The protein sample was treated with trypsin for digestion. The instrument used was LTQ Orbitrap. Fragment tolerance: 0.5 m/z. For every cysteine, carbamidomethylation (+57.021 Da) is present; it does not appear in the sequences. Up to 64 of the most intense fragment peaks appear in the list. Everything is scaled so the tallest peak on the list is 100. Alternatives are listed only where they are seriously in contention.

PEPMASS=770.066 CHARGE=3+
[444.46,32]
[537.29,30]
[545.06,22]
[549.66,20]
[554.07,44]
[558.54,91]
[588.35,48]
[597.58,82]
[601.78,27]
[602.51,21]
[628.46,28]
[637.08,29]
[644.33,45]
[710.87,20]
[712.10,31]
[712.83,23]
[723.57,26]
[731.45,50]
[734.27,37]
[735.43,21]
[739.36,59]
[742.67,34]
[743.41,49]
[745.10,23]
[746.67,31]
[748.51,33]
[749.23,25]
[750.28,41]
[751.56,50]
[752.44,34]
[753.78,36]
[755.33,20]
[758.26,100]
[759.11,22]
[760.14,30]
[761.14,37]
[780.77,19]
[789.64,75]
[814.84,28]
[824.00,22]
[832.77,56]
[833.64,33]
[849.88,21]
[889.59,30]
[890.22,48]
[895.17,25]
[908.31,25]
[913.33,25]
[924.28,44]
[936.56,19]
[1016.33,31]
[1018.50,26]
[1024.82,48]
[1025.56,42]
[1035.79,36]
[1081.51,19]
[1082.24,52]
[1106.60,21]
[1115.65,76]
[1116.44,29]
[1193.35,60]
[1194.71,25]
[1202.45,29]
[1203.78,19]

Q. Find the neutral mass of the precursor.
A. Multiplying (m/z − 1.00728) by 3 gives a neutral mass of 2307.176 Da.

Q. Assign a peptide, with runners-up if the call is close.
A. M[Oxidation]SSRPISLFASPWTSPTWLK, very strong

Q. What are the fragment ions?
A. y5 at 644.33; y6 at 731.45; y8 at 1018.50; y9 at 1115.65; y10²⁺ at 601.78; y12²⁺ at 710.87; b10 at 1106.60; b10²⁺ at 554.07; b11²⁺ at 597.58; b13²⁺ at 739.36; b14²⁺ at 789.64; b10-H2O²⁺ at 545.06; b15-H2O²⁺ at 824.00; b12-H2O²⁺ or y11²⁺ at 637.08; b15²⁺ or y7 at 832.77; b19²⁺ or y19²⁺ at 1081.51

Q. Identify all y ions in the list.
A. y5, y6, y8, y9, y10 and y12.